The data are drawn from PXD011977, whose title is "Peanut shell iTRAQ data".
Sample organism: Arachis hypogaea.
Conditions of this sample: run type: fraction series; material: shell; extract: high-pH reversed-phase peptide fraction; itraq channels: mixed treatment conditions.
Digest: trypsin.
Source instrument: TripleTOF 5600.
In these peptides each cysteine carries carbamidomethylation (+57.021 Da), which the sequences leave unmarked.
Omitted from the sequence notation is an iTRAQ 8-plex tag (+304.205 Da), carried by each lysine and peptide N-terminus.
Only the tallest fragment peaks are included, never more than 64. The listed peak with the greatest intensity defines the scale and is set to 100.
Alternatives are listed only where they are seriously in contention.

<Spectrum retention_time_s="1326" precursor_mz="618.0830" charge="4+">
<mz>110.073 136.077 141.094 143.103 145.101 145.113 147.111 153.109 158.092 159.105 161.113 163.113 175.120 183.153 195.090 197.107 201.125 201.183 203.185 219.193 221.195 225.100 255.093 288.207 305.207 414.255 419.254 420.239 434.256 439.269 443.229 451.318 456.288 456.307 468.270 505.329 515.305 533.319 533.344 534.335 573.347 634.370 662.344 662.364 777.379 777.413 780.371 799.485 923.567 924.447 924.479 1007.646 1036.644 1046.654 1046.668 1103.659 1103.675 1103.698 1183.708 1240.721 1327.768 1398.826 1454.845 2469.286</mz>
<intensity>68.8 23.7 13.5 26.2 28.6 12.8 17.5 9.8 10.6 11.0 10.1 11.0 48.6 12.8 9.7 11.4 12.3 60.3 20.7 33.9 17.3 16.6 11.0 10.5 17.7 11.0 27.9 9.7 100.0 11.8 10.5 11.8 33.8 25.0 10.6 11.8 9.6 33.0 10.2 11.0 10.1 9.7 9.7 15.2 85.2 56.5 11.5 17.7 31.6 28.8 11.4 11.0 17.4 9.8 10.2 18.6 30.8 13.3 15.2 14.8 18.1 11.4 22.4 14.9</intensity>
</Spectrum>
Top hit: EVEDFFASHGGTKPIAR
Assignment confidence: confident
Other possibilities: nothing close
PTMs: only the fixed ones
Formula: C97[13C]14H173N29[15N]2O32
Calculated monoisotopic mass: 2468.3273 Da
Mass error: -9.9 ppm
Matched intensity: 42%
Backbone bonds with an ion: 12 of 16
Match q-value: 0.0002
Measured neutral mass: 2468.303 Da
Order not shown by the fragments: G11-K13, P14-A16
Marked peaks:
110.073,immonium H
158.092,y1-NH3
175.120,y1
414.255,y9^3+
434.256,b1
439.269,y4-NH3
456.288,y4
505.329,a2
515.305,b2-H2O
533.319,b2
634.370,a3
662.364,b3
777.379,b4
924.447,b5
1046.668,y7
1103.675,y8
1240.721,y9
1327.768,y10
1398.826,y11